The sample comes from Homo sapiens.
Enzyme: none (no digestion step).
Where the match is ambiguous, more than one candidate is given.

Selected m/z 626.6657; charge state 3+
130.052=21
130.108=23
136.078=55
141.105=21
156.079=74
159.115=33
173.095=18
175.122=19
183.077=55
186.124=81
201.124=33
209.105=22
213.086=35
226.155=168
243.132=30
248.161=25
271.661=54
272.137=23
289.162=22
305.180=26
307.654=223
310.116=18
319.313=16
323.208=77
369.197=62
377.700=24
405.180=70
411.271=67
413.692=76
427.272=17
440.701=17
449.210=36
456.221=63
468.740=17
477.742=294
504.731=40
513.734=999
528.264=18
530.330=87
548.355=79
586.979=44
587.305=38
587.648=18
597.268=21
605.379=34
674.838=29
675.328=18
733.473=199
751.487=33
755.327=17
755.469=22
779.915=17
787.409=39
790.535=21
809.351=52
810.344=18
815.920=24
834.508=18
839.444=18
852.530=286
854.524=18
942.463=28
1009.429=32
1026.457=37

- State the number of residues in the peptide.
  17 residues long.

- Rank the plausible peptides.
  1. (ac)-SAPDEGRRDPPKPKGKT [99%]

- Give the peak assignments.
  130.052 is b1 | 173.095 is a2 | 183.077 is b2-H2O | 186.124 is internal KG | 213.086 is internal PD | 226.155 is internal PK | 248.161 is y2 | 272.137 is internal RD | 305.180 is y3 | 323.208 is internal PPK | 411.271 is internal KPKG | 456.221 is b8++ | 504.731 is b9-H2O++ | 513.734 is b9++ | 530.330 is y5 | 548.355 is internal PPKPK | 605.379 is internal PPKPKG | 674.838 is b12++ | 755.327 is b7 | 755.469 is y7 | 787.409 is b14++ | 815.920 is b15++ | 834.508 is y8-H2O | 839.444 is y15++ | 852.530 is y8 | 1009.429 is b9-NH3 | 1026.457 is b9

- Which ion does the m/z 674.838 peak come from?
  Peak m/z 674.838 -> b12++: the first 12 residues (SAPDEGRRDPPK), charge 2+.